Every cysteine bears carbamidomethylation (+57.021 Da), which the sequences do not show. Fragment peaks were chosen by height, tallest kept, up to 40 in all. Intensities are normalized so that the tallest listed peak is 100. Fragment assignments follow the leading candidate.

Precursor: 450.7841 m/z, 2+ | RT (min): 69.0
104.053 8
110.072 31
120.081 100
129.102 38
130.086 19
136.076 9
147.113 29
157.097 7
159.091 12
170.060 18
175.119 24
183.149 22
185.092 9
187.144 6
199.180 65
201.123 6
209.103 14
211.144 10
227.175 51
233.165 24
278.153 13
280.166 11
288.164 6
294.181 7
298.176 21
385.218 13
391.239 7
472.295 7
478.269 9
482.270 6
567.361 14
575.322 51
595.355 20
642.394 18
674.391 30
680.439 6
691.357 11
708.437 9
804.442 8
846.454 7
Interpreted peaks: y1 +K (147.113) | y2 +M (278.153) | y3 +L (391.239) | y4 +S (478.269) | y5 +P (575.322) | y5++ (288.164) | y6 +V (674.391) | b2 +LL (227.175) | y1-H2O (129.102) | y1-NH3 (130.086) | a2 (199.180) | internal PSL-H2O (280.166) | internal PSL (298.176) | Imm-M (104.053)
ID: LLVPSLMK [near certain, 99%]
Mass error: +2.5 ppm | Share of listed intensity explained: 46% | Cleavages seen: 6 of 7 | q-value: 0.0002 | Protein match: Ubiquitin conjugation factor E4 B (UBE4B, O95155) | Position in protein: 965-972 | Taxon: Homo sapiens | Observed mass: 899.554 Da | Residues the ladder does not order: none

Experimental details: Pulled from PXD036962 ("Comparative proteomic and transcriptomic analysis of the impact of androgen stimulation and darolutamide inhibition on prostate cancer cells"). The sample was taken from Homo sapiens. Conditions of this sample: strain: VCaP; material: prostate cancer cell line. Protease for the digest: trypsin. Instrument = Q Exactive Plus; fragmentation = HCD.